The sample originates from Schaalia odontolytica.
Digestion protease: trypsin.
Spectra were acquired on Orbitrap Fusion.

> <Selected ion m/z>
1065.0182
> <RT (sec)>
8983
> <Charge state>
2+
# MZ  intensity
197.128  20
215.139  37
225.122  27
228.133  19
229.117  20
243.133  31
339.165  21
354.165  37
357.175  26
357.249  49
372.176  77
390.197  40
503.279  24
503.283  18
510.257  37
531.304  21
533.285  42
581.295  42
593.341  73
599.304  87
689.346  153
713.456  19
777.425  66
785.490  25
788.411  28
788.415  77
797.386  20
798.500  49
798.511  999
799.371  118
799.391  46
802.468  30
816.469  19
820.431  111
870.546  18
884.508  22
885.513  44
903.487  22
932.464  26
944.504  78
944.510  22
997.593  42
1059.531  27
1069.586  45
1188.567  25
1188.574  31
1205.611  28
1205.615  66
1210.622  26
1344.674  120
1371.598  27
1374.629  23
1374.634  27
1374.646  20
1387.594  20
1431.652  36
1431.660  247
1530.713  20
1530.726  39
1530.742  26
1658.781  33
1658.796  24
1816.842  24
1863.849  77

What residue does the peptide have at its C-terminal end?
K = lysine.

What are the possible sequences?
{"EIEVGAVGGEEDGVVGEINEK": "near certain, 99%"}

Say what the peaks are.
390.197 = y3; 503.283 = y4; 689.346 = y6; 788.415 = y7; 944.504 = y9; 1059.531 = y10; 1188.574 = y11; 1374.634 = y13; 1431.660 = y14; 1530.726 = y15; 1658.781 = y17; 243.133 = b2; 372.176 = b3; 599.304 = b6; 225.122 = b2-H2O; 354.165 = b3-H2O; 510.257 = b5-H2O; 581.295 = b6-H2O; 215.139 = a2; 228.133 = int(VGA); 339.165 = int(EIN-H2O); 357.175 = int(EIN)

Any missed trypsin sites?
None present.

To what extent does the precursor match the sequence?
Calculation gives m/z 1065.0159, hence an error of +2.2 ppm.

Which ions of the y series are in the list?
y3, y4, y6, y7, y9, y10, y11, y13, y14, y15 and y17.